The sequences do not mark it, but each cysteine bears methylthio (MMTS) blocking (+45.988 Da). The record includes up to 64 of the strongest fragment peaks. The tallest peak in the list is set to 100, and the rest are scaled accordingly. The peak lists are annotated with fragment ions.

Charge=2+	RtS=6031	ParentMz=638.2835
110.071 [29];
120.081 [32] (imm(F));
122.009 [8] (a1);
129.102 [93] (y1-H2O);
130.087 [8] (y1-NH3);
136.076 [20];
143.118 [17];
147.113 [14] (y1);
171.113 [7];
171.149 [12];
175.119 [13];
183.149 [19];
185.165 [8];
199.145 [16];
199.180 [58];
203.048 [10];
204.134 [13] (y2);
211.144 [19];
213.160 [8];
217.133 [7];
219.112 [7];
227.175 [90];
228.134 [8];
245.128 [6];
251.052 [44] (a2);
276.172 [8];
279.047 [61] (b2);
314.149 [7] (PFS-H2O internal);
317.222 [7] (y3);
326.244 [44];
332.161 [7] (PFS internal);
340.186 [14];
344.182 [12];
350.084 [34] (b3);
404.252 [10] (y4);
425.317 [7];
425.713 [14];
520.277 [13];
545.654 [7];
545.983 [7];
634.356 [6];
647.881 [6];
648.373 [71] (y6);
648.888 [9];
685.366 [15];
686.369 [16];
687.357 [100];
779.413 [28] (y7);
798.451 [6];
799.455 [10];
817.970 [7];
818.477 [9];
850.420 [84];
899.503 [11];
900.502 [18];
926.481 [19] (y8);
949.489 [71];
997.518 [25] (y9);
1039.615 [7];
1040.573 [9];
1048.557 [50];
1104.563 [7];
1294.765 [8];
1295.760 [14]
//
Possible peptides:
1. CEAFMPFSIGK | confident, 99%
Mods: only the fixed ones
Share of listed intensity explained: 34%
Source protein: Cytochrome P450 2B3 (Cyp2b3, P13107)
Taxon: Rattus norvegicus
Measured neutral mass: 1274.552 Da
Residues the ladder does not order: C1-E2, P6-F7
Probable co-eluting peptide: GLGM[+15.9949]TLSYLFR/2 at m/z 637.34, with b2 171.11, y1 175.12, b3 228.13, y5 685.37, y6 798.45, y7 899.50

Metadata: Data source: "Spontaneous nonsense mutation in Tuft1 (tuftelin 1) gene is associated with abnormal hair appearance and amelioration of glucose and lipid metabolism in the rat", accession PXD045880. This one is from Rattus norvegicus. Conditions of this sample: strain: BXH6 recombinant inbred; material: liver; genotype: wild type. Digestion enzyme: trypsin. Fragmentation: HCD; instrument: Orbitrap Exploris 480.